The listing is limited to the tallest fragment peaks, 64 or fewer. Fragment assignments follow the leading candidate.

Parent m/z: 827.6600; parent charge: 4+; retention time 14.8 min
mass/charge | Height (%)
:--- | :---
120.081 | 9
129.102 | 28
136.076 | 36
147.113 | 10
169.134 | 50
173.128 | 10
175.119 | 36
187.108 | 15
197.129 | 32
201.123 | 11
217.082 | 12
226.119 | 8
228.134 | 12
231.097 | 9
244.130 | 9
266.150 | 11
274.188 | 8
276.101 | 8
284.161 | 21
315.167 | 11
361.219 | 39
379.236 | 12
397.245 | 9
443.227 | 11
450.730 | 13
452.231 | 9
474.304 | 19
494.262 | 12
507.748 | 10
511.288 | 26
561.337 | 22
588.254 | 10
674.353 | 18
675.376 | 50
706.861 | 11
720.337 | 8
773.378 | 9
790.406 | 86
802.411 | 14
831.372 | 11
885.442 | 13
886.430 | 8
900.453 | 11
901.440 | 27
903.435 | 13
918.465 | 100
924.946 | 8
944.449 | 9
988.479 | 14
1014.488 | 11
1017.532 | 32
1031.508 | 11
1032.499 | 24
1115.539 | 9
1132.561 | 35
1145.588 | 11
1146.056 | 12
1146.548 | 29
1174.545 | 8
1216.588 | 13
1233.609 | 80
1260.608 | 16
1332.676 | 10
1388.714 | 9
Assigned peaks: 175.119: y1 +R; 274.188: y2 +V; 361.219: y3 +S; 474.304: y4 +I; 561.337: y5 +S; 675.376: y6 +N; 790.406: y7 +D; 918.465: y8 +Q; 1017.532: y9 +V; 1132.561: y10 +D; 1233.609: y11 +T; 1332.676: y12 +V; 197.129: b2 +PV; 284.161: b3 +S; 397.245: b4 +I; 511.288: b5 +N; 674.353: b6 +Y; 802.411: b7 +Q; 1032.499: b9 +TE; 1145.588: b10 +I; 1260.608: b11 +D; 1388.714: b12 +K; 988.479: b17++; 1146.056: b20++ +VTD; 773.378: y7-NH3; 900.453: y8-H2O; 901.440: y8-NH3; 450.730: y8-H2O++; 1115.539: y10-NH3; 1216.588: y11-NH3; 266.150: b3-H2O; 379.236: b4-H2O; 494.262: b5-NH3; 885.442: b8-H2O; 886.430: b8-NH3; 1014.488: b9-H2O; 169.134: a2; 173.128: int SI-CO; 187.108: int VS; 201.123: int SI; 217.082: int TD; 228.134: int IN; 231.097: int TE; 244.130: int DK; 276.101: int QM[Oxidation]; 315.167: int SIN; 136.076: immonium Y; 1146.548: b20++ isotope
Best hit: PVSINYQTEIDKPSQM[Oxidation]QVTDVQDNSISVR
Estimated confidence: moderate
Also possible: PVSINYQTEIDKP[Oxidation]SQMQVTDVQDNSISVR - very weak
Observed mass: 3306.611 Da

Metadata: Experimental condition: strain: H9c2. Digestion of the proteins employed trypsin. Which fragmentation method? HCD.